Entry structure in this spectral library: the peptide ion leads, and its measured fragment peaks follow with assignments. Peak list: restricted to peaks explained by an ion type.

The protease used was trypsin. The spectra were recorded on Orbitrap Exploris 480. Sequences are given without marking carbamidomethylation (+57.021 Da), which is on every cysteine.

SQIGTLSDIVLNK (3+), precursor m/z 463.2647
129.102 45 y1-H2O
131.081 5 y2 2+
147.113 22 y1
185.165 18 IV-CO internal
201.123 23 LS internal
203.066 11 SD internal
213.160 19 IV internal
216.098 73 b2
229.119 13 DI internal
243.146 5 y2-H2O
244.130 12 y2-NH3
254.150 14 IGT-H2O internal
261.156 62 y2
272.159 10 IGT internal
316.151 14 LSD internal
328.187 11 DIV internal
329.182 19 b3
357.214 8 y3-NH3
374.240 64 y3
415.220 8 SDIV internal
469.241 29 b5-H2O
473.308 100 y4
487.252 23 b5
582.323 21 b6-H2O
586.393 29 y5
600.334 7 b6
701.419 35 y6
784.384 8 b8-H2O
788.452 26 y7
Probability correct: 99%

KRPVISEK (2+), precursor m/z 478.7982
112.087 3 imm(R-NH3)
129.102 26 y1-H2O
130.086 13 y1-NH3
147.113 21 y1
258.145 4 y2-H2O
268.177 5 b2-NH3
276.155 3 y2
285.203 5 b2
405.743 2 b7 2+
414.748 2 y7 2+
470.287 2 prec-NH3 2+
481.323 3 b4
566.414 7 a5
594.409 14 b5
653.448 4 a6
663.429 9 b6-H2O
672.393 6 y6
681.439 8 b6
782.486 10 a7
810.483 28 b7
828.495 5 y7
956.586 100 prec
Probability correct: 99%

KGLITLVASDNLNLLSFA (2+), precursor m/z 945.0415
120.081 28 imm(F)
200.139 5 NL-CO internal
201.123 5 LS internal
207.113 16 SF-CO internal
227.176 4 LI internal
228.134 10 NL internal
235.108 14 SF internal
237.123 19 y2
317.109 5 SDN internal
324.155 4 y3
341.218 3 LNL internal
385.243 4 GLIT internal
388.145 4 ASDN internal
412.291 13 b4
428.250 3 NLLS internal
495.330 4 b5-H2O
513.339 5 b5
548.310 5 b11-NH3 2+
608.412 6 b6-H2O
626.425 21 b6
661.373 5 b13-H2O 2+
697.498 5 a7
718.418 4 b14-NH3 2+
725.491 59 b7
796.528 29 b8
883.560 7 b9
998.592 24 b10
1094.609 5 b11-H2O
1112.631 93 b11
1207.698 6 b12-H2O
1225.722 75 b12
1321.740 5 b13-H2O
1322.743 24 b13-NH3
1339.762 63 b13
1452.839 100 b14
Probability correct: 99%